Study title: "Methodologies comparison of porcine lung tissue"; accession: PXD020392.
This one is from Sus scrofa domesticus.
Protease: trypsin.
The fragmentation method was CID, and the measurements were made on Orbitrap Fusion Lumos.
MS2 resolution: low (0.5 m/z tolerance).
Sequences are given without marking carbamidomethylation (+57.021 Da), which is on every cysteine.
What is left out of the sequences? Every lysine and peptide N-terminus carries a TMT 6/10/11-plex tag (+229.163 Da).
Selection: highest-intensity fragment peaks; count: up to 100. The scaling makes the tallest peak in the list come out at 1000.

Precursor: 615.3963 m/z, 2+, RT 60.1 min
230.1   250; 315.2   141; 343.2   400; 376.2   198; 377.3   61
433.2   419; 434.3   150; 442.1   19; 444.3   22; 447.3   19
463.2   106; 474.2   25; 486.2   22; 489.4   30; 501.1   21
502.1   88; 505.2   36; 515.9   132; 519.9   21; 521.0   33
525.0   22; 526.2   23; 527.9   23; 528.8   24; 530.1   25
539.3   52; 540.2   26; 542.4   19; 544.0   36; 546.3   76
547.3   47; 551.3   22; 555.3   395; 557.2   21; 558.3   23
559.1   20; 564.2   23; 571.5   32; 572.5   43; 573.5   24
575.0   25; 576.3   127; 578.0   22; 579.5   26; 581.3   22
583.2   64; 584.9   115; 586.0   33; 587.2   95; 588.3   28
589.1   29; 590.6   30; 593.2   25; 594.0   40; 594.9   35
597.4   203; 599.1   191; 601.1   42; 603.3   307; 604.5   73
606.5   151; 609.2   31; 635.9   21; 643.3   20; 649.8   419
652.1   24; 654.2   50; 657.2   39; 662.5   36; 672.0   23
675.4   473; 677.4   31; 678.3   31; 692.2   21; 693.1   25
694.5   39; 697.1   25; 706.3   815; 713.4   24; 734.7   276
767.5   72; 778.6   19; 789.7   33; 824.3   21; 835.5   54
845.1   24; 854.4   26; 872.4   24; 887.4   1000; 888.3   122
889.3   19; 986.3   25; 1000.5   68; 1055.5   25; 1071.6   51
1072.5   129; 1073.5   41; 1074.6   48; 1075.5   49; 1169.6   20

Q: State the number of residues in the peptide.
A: 7 amino acid residues.

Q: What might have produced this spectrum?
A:
  LPDVLSK (confidence 0.85)

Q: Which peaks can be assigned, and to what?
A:
ion	m/z
y6	887.4
y4	675.4
b1	343.2
b3	555.3
y1	376.2
precursor-18^2+	606.5
a1	315.2
y3	576.3
y6 iso1	888.3
y2	463.2
b5	767.5
y1 iso1	377.3
b6	854.4

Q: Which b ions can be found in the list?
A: b1, b3, b5 and b6.

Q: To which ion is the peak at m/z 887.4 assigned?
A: Identity of m/z 887.4: y6 - the last 6 residues (PDVLSK), charge 1+.